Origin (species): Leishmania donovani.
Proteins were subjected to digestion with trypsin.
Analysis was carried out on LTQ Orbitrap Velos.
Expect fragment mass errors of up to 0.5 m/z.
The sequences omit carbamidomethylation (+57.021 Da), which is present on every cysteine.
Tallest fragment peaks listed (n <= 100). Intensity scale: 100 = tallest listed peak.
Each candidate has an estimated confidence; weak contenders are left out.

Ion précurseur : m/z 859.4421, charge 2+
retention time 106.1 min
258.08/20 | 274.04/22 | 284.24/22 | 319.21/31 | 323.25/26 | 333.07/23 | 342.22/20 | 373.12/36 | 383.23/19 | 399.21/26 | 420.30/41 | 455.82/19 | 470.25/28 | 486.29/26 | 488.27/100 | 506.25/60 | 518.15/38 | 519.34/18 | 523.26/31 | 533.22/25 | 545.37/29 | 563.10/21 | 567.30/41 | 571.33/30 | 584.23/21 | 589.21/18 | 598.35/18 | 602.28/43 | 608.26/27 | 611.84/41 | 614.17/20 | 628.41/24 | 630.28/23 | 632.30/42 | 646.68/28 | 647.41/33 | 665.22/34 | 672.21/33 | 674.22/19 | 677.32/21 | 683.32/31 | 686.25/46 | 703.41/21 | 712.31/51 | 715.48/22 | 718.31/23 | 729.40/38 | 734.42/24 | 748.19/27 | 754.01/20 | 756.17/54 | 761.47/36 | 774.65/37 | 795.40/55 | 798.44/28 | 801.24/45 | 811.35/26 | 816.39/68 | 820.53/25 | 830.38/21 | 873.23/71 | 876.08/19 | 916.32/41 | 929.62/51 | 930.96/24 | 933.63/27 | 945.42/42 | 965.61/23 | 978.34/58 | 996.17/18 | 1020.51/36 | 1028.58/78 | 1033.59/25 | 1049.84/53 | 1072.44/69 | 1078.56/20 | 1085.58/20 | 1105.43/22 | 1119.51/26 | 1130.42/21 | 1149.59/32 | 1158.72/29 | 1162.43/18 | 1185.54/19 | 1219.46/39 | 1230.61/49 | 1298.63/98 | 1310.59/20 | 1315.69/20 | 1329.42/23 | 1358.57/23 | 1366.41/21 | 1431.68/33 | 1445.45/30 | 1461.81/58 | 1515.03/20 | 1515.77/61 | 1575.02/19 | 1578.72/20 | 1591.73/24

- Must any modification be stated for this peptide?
  None.

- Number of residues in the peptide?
  16 residues.

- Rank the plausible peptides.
  TRDDGTQVAQLLSEGK
Confidence in the match: 99%

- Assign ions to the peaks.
  y3 at 333.07, y4 at 420.30, y5 at 533.22, y12 at 1230.61, b2 at 258.08, b3 at 373.12, b4 at 488.27, b5 at 545.37, b8 at 873.23, b11 at 1185.54, b12 at 1298.63, b4-H2O at 470.25, y6-H2O or b6-H2O at 628.41, y10 or b10 at 1072.44